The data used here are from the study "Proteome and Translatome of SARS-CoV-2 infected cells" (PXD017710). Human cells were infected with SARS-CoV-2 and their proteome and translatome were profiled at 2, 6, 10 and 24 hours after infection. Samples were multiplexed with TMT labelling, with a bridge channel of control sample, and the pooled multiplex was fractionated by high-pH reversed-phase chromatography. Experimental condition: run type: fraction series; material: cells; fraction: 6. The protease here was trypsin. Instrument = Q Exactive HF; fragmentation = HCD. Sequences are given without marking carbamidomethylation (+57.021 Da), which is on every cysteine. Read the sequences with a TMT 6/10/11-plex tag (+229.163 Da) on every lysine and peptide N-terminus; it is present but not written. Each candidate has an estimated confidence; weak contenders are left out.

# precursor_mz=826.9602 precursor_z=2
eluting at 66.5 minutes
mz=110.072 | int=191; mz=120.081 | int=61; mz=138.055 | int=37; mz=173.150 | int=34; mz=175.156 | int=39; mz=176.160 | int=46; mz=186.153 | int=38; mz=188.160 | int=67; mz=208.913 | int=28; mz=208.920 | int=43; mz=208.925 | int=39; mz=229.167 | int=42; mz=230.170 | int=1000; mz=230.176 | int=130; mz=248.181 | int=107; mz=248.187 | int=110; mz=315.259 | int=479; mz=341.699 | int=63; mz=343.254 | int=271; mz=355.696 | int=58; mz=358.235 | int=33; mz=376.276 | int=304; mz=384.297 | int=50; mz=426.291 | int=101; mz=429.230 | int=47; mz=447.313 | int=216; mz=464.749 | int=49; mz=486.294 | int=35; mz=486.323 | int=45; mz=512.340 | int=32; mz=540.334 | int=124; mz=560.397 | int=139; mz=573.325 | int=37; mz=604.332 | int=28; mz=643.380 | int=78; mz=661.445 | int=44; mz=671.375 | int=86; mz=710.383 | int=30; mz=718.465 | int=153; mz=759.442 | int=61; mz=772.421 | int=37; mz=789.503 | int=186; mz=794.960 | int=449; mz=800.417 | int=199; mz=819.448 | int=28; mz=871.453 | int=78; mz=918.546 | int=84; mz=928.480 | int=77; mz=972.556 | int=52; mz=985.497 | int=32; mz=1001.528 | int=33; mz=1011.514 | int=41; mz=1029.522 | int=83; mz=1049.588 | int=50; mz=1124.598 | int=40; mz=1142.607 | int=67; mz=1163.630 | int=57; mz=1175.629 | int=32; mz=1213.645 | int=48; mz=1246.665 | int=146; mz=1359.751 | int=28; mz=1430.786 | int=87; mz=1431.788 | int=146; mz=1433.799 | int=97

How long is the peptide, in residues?
Peptide length = 11 residues.

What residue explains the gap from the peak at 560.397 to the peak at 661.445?
The residue matching the gap of 101.048 is threonine (T), residue mass 101.048.

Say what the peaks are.
y1 at 376.276; y2 at 447.313; y3 at 560.397; y4 at 661.445; y5 at 718.465; y6 at 789.503; y7 at 918.546; y8 at 1049.588; y9 at 1163.630; b1 at 343.254; b3 at 604.332; y10-CH4SO at 1246.665; b2-CH4SO at 426.291; b3-CH4SO at 540.334; b4-CH4SO at 671.375; b5-CH4SO at 800.417; b6-CH4SO at 871.453; b7-CH4SO at 928.480; b8-CH4SO at 1029.522; b9-CH4SO at 1142.607; b10-CH4SO at 1213.645; a1 at 315.259; precursor-CH4SO(2+) at 794.960; tag ion at 230.170

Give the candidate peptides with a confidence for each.
#1 IM[Oxidation]NMEAGTLAK - 99%

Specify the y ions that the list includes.
y1, y2, y3, y4, y5, y6, y7, y8 and y9.